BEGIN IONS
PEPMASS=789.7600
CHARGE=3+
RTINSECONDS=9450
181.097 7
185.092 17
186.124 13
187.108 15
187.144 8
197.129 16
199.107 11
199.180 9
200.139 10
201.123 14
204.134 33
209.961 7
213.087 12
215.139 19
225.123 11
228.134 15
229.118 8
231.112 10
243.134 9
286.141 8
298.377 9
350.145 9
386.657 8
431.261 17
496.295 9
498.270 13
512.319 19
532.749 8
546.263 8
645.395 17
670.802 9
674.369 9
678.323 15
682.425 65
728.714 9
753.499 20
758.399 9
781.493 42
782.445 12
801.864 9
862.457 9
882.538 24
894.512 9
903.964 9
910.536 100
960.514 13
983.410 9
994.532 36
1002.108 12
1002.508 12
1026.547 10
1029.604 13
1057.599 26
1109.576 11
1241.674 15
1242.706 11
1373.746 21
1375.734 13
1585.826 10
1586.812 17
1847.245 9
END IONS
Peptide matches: {"RLIELGVEFTTNPDHTLNLGK": "99%"}
Modified residues: none; Elemental formula: C105H171N29O33; Monoisotopic mass: 2366.2594 Da; Matched intensity: 68%; Species: Chlorobaculum tepidum; Measured neutral mass: 2366.258 Da; Order not shown by the fragments: R1-E4, L5-G6, T10-N12, P13-D14, T16-L17, N18-L19, G20-K21
Peak labels: 185.092 internal-PD-28, 186.124 y2-18, 187.108 y2-17, 187.144 internal-TL-28, 197.129 internal-TL-18, 200.139 internal-LN-28, 201.123 internal-VE-28, 204.134 y2, 213.087 internal-PD, 215.139 internal-TL, 225.123 internal-IE-18, 228.134 internal-LN, 229.118 internal-VE, 243.134 internal-IE, 286.141 internal-GVE, 350.145 internal-PDH, 431.261 y4, 512.319 b4, 645.395 y6, 678.323 internal-PDHTLN, 682.425 b6, 753.499 a7, 781.493 b7, 782.445 y7, 882.538 a8, 910.536 b8, 994.532 y9, 1029.604 a9, 1057.599 b9, 1373.746 b12, 1585.826 b14

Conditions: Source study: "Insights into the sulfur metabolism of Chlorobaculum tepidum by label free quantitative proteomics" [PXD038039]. Sample from Chlorobaculum tepidum TLS. Conditions of this sample: material: whole cell lysate; time: 20 hours post incubation. Enzyme: trypsin. Fragmentation type: HCD.